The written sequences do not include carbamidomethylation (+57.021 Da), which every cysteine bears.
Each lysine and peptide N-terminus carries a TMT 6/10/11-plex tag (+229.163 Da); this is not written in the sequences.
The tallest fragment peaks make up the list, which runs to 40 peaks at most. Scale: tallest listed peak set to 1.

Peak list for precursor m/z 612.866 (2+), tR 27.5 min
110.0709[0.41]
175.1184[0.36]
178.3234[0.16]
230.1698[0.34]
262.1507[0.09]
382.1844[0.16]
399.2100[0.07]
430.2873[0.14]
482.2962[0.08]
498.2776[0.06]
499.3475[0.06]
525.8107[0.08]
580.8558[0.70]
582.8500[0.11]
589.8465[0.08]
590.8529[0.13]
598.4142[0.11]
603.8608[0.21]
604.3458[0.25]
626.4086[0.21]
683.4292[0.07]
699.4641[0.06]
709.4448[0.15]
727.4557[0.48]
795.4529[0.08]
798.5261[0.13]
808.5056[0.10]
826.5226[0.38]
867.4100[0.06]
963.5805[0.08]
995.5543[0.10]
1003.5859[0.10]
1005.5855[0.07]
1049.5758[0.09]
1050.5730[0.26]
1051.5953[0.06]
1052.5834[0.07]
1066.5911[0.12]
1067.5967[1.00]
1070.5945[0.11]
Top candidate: SVPIISHSR
Match confidence: strong
PTMs: only the fixed ones
Monoisotopic mass: 1223.7189 Da
Share of listed intensity explained: 38%
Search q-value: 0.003
Protein: Ephexin-1 (NGEF, Q8N5V2)
Residues: 480-488
Organism: Homo sapiens
Measured neutral mass: 1223.717 Da
Ions assigned:
y1 175.1184
y2 262.1507
y3 399.2100
b4 626.4086
b6 826.5226
b7 963.5805
b7²⁺ 482.2962
b8²⁺ 525.8107
y3-NH3 382.1844
b6-H2O 808.5056
a4 598.4142
a6 798.5261
precursor-H2O²⁺ 603.8608
immonium H 110.0709
cleaved tag 230.1698

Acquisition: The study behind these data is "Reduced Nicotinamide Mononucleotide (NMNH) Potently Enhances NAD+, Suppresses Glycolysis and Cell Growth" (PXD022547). Sample species: Homo sapiens. Sample conditions: material: cultured cells. The peptides result from digestion with trypsin. Instrument: Orbitrap Fusion Lumos; fragmentation: HCD.